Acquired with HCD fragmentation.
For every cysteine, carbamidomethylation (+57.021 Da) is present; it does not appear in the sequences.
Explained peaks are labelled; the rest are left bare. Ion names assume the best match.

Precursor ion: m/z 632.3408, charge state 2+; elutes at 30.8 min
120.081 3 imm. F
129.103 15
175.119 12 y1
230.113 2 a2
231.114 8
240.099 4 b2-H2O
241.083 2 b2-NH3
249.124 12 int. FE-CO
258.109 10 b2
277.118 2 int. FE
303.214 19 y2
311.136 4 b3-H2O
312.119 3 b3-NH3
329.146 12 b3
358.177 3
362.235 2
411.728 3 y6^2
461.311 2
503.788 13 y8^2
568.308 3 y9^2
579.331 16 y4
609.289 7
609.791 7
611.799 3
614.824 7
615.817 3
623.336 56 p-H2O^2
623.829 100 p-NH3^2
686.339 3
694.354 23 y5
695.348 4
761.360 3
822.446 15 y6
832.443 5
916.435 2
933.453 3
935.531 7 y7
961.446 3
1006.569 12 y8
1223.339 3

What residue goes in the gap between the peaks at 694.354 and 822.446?
Peak-to-peak difference 128.092; matches lysine (K), residue mass 128.095.

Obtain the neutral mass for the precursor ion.
The neutral mass is 1262.667 Da, from (m/z − 1.00728) × 2.

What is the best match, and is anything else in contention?
QEALKDFEKR (confidence 0.99)